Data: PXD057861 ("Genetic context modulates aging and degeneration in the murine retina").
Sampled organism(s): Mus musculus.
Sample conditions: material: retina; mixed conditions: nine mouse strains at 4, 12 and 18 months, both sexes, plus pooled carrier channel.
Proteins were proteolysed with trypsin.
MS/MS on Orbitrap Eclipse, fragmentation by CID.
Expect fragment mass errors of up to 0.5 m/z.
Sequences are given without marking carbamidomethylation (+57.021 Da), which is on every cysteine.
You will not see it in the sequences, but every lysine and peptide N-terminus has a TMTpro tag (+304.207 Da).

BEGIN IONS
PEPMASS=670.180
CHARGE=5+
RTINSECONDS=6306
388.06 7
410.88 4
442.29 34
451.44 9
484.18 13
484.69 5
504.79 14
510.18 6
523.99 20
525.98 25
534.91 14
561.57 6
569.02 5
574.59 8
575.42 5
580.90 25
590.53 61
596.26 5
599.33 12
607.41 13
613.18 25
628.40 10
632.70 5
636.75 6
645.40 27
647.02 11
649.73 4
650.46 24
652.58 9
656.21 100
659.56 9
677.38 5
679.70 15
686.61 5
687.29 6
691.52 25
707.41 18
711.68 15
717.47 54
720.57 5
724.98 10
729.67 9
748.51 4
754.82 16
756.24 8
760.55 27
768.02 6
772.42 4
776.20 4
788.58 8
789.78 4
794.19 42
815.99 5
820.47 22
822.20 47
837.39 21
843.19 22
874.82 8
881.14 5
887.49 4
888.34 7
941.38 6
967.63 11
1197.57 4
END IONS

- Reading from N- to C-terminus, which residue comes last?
  The residue is lysine (K).

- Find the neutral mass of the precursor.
  Computed: 3345.864 Da. Method: (m/z − 1.00728) × 5.

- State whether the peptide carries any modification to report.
  Negative.

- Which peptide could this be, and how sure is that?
  CLELFTELAEDKENYKK
Conf.: high

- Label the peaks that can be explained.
  442.29 y2^2, 451.44 y1, 523.99 y3^2, 580.90 y4^2, 645.40 y5^2, 647.02 b8-18^2, 656.21 b8^2 or y8^3, 691.52 b9^2, 707.41 b3, 717.47 y10^3, 760.55 y11^3, 794.19 y12^3, 820.47 b4, 967.63 b5, 1197.57 b7

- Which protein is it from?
  Heat shock protein HSP 90-alpha (Hsp90aa1, P07901), residues 421 to 437.

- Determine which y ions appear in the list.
  y1, y2, y3, y4, y5, y10, y11 and y12.

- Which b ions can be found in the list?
  b3, b4, b5, b7 and b9.

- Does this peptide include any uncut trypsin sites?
  2, namely after K12 and K16.